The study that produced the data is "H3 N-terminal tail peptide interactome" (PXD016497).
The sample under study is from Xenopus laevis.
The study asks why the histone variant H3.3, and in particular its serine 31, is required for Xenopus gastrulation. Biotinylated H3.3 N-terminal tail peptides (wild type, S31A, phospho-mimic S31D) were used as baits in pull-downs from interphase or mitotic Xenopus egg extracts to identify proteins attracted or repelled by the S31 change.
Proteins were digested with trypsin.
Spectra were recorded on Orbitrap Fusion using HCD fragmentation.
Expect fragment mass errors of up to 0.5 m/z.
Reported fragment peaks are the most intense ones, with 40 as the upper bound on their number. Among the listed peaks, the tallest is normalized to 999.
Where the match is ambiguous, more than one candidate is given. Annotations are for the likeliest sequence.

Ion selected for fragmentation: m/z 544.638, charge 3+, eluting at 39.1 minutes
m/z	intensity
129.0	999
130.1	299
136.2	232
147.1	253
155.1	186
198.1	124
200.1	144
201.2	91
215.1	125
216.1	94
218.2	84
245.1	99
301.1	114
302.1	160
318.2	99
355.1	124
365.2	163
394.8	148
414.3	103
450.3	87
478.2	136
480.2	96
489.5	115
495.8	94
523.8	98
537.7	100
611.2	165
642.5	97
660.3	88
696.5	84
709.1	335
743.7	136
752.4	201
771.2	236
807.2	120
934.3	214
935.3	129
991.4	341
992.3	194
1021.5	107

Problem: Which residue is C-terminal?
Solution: Lysine, i.e. K.

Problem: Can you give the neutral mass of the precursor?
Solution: A neutral mass of 1630.892 Da follows from (m/z − 1.00728) × 3.

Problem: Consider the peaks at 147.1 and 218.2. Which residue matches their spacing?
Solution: The distance between the peaks is 71.1, which fits the residue mass of alanine (A), 71.0.

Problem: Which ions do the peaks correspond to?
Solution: [(147.1, "y1"), (218.2, "y2"), (478.2, "y4"), (807.2, "y7"), (1021.5, "y9"), (660.3, "y12 2+"), (709.1, "y13 2+"), (752.4, "y14 2+"), (611.2, "b6"), (129.0, "y1-H2O"), (200.1, "y2-H2O"), (198.1, "b2-H2O"), (743.7, "b14 2+ or y14-H2O 2+")]

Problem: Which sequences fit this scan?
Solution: KSPVAKDVDVDFLAK [confident, 99%]

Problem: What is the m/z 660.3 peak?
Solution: The ion at m/z 660.3 is y12 2+, corresponding to the last 12 residues (VAKDVDVDFLAK), charge 2+.

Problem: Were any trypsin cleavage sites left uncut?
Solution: The chain stayed uncut after K1 and K6, which makes 2.